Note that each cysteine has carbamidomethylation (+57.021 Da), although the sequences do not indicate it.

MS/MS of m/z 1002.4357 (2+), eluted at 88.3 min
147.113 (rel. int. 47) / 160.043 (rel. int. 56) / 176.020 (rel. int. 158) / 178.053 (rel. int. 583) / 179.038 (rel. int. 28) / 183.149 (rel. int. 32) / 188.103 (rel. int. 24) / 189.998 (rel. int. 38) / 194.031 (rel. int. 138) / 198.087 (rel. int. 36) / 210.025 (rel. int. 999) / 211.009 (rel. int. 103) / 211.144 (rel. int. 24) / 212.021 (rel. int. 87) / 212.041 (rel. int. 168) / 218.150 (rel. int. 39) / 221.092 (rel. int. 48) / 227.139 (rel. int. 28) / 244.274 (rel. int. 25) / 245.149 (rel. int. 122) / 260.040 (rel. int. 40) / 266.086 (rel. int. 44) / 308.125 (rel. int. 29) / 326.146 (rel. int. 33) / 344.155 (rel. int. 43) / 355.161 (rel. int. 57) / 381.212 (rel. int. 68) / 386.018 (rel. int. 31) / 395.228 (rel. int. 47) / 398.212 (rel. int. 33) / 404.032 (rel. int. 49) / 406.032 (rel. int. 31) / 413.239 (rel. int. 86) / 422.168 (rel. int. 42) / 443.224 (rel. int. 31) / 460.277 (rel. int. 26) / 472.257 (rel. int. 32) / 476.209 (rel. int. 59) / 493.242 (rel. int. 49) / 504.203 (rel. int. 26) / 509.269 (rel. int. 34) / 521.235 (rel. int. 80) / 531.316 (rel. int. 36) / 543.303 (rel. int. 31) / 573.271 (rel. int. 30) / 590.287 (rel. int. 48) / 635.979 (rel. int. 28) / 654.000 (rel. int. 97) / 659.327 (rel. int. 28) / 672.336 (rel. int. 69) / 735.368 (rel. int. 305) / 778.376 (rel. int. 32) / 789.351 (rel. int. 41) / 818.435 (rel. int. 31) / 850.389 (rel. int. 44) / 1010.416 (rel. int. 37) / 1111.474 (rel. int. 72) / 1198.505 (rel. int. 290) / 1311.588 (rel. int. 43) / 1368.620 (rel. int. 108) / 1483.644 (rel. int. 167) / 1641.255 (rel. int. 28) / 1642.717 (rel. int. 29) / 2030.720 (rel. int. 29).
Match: YGSNVDGISTCDPEQYAK
Confidence: near certain
Also possible: none
Modifications: only the fixed ones
Calculated mass: 2002.8578 Da
Mass error: -0.5 ppm
Explained intensity: 29%
Backbone bonds with an ion: 15 of 17
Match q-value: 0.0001
Source protein: Phosphatidylinositol 5-phosphate 4-kinase, isoform A (PIP4K, Q8SXX1)
Protein positions: 376-393
Protein's organism: Drosophila melanogaster
Residues whose order the peaks leave open: Y1-G2, P13-E14
Marked peaks:
* 147.113 = y1
* 218.150 = y2
* 221.092 = b2
* 308.125 = b3
* 355.161 = internal PEQ
* 381.212 = y3
* 422.168 = b4
* 493.242 = a5
* 509.269 = y4
* 521.235 = b5
* 735.368 = y6
* 850.389 = y7
* 1010.416 = y8
* 1111.474 = y9
* 1198.505 = y10
* 1311.588 = y11
* 1368.620 = y12
* 1483.644 = y13

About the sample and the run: Sample source (organism): Drosophila melanogaster. Sample conditions: material: whole adult flies; extract: anti-GFP immunoprecipitate. enzyme=trypsin. Spectra were acquired on Q Exactive.